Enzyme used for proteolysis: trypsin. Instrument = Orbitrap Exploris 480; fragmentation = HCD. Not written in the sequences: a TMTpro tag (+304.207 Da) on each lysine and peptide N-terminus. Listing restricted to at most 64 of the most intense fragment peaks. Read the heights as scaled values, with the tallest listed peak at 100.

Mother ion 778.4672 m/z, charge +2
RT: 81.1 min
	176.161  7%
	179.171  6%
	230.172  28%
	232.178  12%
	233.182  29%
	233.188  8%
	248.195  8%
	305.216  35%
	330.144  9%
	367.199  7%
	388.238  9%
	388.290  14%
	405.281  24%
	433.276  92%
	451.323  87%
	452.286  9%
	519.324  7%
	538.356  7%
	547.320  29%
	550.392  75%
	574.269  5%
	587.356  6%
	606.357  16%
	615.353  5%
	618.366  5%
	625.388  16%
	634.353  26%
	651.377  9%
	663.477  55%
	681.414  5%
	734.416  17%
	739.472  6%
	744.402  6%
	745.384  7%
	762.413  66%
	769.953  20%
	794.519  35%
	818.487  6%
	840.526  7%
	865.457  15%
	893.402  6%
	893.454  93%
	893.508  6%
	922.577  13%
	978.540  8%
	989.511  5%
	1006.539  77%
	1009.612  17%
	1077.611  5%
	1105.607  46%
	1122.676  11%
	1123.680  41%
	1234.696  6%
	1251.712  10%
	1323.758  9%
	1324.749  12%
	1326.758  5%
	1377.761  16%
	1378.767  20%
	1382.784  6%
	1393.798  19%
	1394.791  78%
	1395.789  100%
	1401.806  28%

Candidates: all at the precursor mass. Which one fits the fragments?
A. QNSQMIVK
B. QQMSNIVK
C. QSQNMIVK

Option: A; peptide: QNSQMIVK. Matches among the b and y ions: 13 for A, 7 for B and 9 for C.

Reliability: 99%
Annotation: b5 at 893.454, b1 at 433.276, y1 at 451.323, b6 at 1006.539, y2 at 550.392, b4 at 762.413, y3 at 663.477, b7 at 1105.607, whole tag at 305.216, y4 at 794.519, b2 at 547.320, b3 at 634.353, a1 at 405.281, precursor-NH3++ at 769.953, y6 at 1009.612, a4 at 734.416, a3 at 606.357, a5 at 865.457, y5 at 922.577, NSQ internal at 330.144, a6 at 978.540, b4-NH3 at 745.384, a2 at 519.324, b4-H2O at 744.402, a7 at 1077.611, b6-NH3 at 989.511